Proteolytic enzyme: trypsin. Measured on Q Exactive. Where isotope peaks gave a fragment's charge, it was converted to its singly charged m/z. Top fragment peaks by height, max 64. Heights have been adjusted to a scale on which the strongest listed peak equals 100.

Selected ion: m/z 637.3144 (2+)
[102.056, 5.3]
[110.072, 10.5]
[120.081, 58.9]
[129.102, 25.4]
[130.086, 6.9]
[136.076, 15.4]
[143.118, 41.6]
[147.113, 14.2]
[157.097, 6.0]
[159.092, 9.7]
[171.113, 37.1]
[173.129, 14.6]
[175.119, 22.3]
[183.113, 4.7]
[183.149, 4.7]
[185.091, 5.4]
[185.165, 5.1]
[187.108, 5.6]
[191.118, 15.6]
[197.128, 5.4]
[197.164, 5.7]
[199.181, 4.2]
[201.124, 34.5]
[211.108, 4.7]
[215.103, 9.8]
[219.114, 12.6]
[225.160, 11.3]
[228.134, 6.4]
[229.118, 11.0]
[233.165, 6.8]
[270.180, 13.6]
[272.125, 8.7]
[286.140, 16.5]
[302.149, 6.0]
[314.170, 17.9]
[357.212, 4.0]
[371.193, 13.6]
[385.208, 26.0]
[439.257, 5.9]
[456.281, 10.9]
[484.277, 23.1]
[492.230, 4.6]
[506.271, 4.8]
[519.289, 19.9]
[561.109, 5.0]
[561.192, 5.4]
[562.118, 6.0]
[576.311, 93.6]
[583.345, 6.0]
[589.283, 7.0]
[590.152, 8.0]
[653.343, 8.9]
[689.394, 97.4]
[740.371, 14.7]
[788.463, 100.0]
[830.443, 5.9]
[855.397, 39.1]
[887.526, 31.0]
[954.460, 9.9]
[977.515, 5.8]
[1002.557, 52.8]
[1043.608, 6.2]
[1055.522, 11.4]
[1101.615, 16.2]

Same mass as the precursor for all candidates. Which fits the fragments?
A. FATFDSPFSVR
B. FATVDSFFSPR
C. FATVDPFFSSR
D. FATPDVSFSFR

B

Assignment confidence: 0.99
Peaks accounted for: 120.08 (imm. F); 855.40 (y(7)); 175.12 (y(1)); 191.12 (a(2)); 740.37 (y(6)); 219.11 (b(2)); 1055.52 (y(9)); 954.46 (y(8)); 653.34 (y(5)); 302.15 (b(3)-H2O); 506.27 (y(4))